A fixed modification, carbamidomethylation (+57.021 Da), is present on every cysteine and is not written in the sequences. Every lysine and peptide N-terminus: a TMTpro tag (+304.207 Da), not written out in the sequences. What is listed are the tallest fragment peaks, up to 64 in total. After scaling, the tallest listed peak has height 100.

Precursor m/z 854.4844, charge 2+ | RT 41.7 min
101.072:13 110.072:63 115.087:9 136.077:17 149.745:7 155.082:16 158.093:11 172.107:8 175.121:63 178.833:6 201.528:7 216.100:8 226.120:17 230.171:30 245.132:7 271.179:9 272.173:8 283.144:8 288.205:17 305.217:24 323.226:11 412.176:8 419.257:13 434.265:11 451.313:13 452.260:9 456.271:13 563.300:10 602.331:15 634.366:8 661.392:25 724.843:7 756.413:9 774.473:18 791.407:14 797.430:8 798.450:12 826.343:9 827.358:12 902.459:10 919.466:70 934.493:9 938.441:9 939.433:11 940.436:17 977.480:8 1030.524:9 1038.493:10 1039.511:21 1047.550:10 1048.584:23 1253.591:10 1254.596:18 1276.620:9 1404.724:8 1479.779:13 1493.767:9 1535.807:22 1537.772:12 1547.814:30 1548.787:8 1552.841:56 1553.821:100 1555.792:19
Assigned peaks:
mz,ion
101.072,imm. Q
110.072,imm. H
136.077,imm. Y
158.093,y1-NH3
175.121,y1
271.179,y2-NH3
288.205,y2
305.217,intact tag
419.257,b1
456.271,b5++
634.366,y5
661.392,b3
774.473,b4
797.430,y6
934.493,y7
Best candidate: NLELHYQAFLR [confident]
PTMs: only the fixed ones
Precursor error: +6.7 ppm
Matched intensity: 28%
Backbone bonds with an ion: 7 of 10
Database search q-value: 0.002
Protein's organism: Mus musculus
Order not fixed by the main ion series: L2-E3, Q7-F9

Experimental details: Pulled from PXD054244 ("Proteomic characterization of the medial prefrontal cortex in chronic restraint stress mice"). The sample analysed here came from Mus musculus. Experimental condition: material: medial prefrontal cortex. The enzyme used for digestion was trypsin. Instrument used: Orbitrap Fusion Lumos.